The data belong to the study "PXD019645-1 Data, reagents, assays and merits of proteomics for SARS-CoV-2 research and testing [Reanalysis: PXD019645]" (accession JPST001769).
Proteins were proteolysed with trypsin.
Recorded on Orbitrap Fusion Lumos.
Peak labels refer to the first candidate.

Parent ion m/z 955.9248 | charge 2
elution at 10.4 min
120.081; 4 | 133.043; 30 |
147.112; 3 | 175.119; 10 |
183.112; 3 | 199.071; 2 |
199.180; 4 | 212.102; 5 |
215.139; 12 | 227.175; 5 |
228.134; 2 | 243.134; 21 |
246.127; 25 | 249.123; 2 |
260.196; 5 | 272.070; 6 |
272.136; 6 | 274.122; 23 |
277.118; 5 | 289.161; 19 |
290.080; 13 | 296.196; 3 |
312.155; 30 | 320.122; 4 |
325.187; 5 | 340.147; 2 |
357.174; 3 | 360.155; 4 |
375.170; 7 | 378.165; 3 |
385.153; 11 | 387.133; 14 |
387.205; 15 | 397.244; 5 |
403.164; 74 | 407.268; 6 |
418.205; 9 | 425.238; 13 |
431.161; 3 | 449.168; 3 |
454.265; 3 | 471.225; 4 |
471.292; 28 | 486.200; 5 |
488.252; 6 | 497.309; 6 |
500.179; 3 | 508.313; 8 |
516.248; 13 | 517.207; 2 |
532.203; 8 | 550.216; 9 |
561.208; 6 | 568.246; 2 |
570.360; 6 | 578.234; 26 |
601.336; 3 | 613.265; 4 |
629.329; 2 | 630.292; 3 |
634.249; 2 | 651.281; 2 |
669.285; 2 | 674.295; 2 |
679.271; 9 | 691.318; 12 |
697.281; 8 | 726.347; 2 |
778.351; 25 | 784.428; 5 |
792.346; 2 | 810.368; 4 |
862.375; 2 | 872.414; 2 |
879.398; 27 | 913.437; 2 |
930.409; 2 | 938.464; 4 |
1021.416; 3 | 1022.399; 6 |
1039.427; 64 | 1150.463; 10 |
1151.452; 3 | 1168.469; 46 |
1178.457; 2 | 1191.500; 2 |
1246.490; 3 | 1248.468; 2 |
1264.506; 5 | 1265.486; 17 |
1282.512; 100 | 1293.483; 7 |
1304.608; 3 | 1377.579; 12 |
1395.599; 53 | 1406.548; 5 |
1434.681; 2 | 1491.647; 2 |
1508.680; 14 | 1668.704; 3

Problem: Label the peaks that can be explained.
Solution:
- immonium C(cam), 133.04
- y1, 175.12
- int(LL-CO), 199.18
- a2, 215.14
- int(LL), 227.18
- int(LN), 228.13
- b2, 243.13
- int(C[+57.0215]L-CO), 246.13
- int(EC[+57.0215]-H2O), 272.07
- y2-NH3, 272.14
- int(C[+57.0215]L), 274.12
- y2, 289.16
- int(EC[+57.0215]), 290.08
- int(LNE), 357.17
- a3, 375.17
- b3-H2O, 385.15
- int(C[+57.0215]LL), 387.21
- b3, 403.16
- y3, 418.21
- a4, 488.25
- b4, 516.25
- int(LNEC[+57.0215]), 517.21
- y4-NH3, 561.21
- y4, 578.23
- a5, 601.34
- b5, 629.33
- y5-NH3, 674.30
- y5, 691.32
- b6-NH3, 726.35
- y6, 778.35
- y7-NH3, 862.38
- b7, 872.41
- y7, 879.40
- y8-H2O, 1021.42
- y8-NH3, 1022.40
- y8, 1039.43
- y9-H2O, 1150.46
- y9-NH3, 1151.45
- y9, 1168.47
- y10-H2O, 1264.51
- y10-NH3, 1265.49
- y10, 1282.51
- y11-H2O, 1377.58
- y11, 1395.60
- y12-NH3, 1491.65
- y12, 1508.68
- y13, 1668.70

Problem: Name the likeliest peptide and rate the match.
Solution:
1. LEC[+57.0215]LLNEC[+57.0215]TSLC[+57.0215]ENR (0.99)

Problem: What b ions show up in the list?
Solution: b2, b3, b4, b5 and b7.